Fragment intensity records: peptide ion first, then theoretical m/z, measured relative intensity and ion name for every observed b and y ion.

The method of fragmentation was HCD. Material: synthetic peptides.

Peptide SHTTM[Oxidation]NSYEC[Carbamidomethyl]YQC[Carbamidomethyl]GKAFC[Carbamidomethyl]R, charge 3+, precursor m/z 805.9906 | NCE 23
225.098	797	b2
326.146	166	b3
553.255	75	y4
574.229	61	b5
675.281	67	y10^2
688.272	52	b6
738.372	58	y6
821.334	53	y12^2
864.850	80	y13^2
898.402	97	y7
921.871	106	y14^2
995.389	133	y15^2
1026.461	90	y8
1045.913	397	y16^2
1096.437	999	y17^2
1349.555	55	y10

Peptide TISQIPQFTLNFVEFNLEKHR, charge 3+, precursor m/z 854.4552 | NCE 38
175.119	461	y1
215.139	999	b2
302.171	115	b3
312.178	267	y2
430.230	339	b4
440.273	347	y3
543.314	67	b5
569.315	302	y4
586.315	56	y9^2
659.849	45	y10^2
682.399	112	y5
796.442	212	y6
897.470	59	y14^2
943.511	391	y7
961.500	53	y15^2
1010.026	174	y16^2
1072.553	597	y8
1171.622	489	y9
1318.690	323	y10
1432.733	579	y11
1545.817	217	y12
1646.865	181	y13
1793.933	101	y14

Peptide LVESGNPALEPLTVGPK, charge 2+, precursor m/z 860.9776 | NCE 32
147.113	117	y1
213.160	333	b2
244.166	63	y2
301.187	287	y3
342.202	175	b3
400.255	756	y4
429.234	34	b4
501.303	142	y5
561.332	177	y11^2
600.299	77	b6
711.440	632	y7
840.483	273	y8
953.567	245	y9
1024.604	150	y10
1121.656	999	y11
1235.699	82	y12
1292.721	85	y13
1379.753	87	y14

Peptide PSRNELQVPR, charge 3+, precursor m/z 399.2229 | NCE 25
136.589	47	y2^2
175.119	263	y1
185.092	51	b2
186.124	45	y3^2
272.172	467	y2
292.643	453	b5^2
349.185	324	b6^2
371.240	494	y3
413.214	363	b7^2
455.236	74	b4
499.299	883	y4
506.288	133	y8^2
549.804	999	y9^2
584.279	357	b5
612.383	65	y5
697.363	201	b6
825.421	99	b7

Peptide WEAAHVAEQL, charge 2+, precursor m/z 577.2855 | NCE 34
132.102	999	y1
260.160	382	y2
298.135	72	b5^2
316.129	818	b2
347.669	105	b6^2
383.188	106	b7^2
387.166	226	b3
389.203	74	y3
447.709	426	b8^2
458.203	77	b4
460.240	26	y4
511.738	41	b9^2
595.262	646	b5
694.331	582	b6
696.367	167	y6
765.368	431	b7
767.405	55	y7
838.442	317	y8
894.410	623	b8
967.484	179	y9
1022.469	195	b9

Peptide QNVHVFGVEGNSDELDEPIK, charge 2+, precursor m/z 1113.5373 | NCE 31
147.113	380	y1
243.109	485	b2
260.197	193	y2
342.177	303	b3
357.250	999	y3
479.236	785	b4
486.292	594	y4
578.305	688	b5
601.319	237	y5
714.403	186	y6
725.373	340	b6
782.394	228	b7
843.446	346	y7
881.463	171	b8
942.952	338	y17^2
1045.505	180	y9
1216.569	347	y11
1345.612	324	y12
1444.680	201	y13
1501.702	445	y14
1648.770	788	y15
1747.839	331	y16

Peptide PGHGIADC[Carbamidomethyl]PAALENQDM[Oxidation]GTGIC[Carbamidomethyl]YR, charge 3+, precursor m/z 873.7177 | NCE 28
155.081	19	b2
175.119	156	y1
292.140	64	b3
338.182	206	y2
349.162	102	b4
404.674	182	b8^2
453.200	169	b9^2
462.246	194	b5
487.215	38	y8^2
488.719	827	b10^2
498.213	672	y3
524.237	999	b11^2
533.283	127	b6
544.729	25	y9^2
580.779	204	b12^2
608.758	54	y10^2
611.297	116	y4
645.301	200	b13^2
648.310	280	b7
665.779	124	y11^2
668.318	481	y5
702.322	91	b14^2
730.301	33	y12^2
766.352	182	b15^2
769.366	181	y6
786.843	45	y13^2
808.341	431	b8
823.865	115	b16^2
826.388	532	y7
897.383	91	b17^2
906.406	104	y16^2
973.423	297	y8
976.417	245	b19^2
976.431	245	b10
1047.468	479	b11
1061.470	55	b21^2
1088.450	387	y9
1160.552	274	b12
1216.509	121	y10
1289.594	215	b13
1330.551	223	y11
1403.637	64	b14
1459.594	169	y12
1572.678	66	y13

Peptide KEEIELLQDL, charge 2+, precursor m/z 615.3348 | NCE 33
132.102	579	y1
247.129	812	y2
258.145	106	b2
315.161	14	b5^2
371.703	36	b6^2
375.187	198	y3
387.187	118	b3
428.245	18	b7^2
488.271	48	y4
500.271	241	b4
549.787	25	b9^2
629.314	426	b5
730.398	5	y6
742.398	999	b6
855.482	476	b7
983.541	125	b8
1098.568	134	b9

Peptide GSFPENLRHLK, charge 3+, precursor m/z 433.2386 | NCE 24
145.061	44	b2
147.113	35	y1
260.197	10	y2
390.746	6	y6^2
455.267	27	y7^2
503.793	999	y8^2
553.357	5	y4
577.327	380	y9^2
620.844	7	y10^2
780.484	16	y6
909.526	12	y7

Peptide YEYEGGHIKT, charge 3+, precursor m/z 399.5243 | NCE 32
120.066	799	y1
248.160	738	y2
249.655	91	y4^2
278.166	29	y5^2
293.113	885	b2
306.677	195	y6^2
361.245	198	y3
371.198	48	y7^2
452.730	78	y8^2
456.177	22	b3
498.303	153	y4
555.325	109	y5
612.346	999	y6
741.389	674	y7
904.452	64	y8

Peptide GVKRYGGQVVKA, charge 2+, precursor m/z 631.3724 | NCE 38
157.097	111	b2
218.150	999	y2
317.218	130	y3
423.733	414	b8^2
441.293	119	b4
473.267	466	b9^2
522.801	72	b10^2
661.378	83	b6
718.399	102	b7
846.458	820	b8
945.526	801	b9
1044.595	564	b10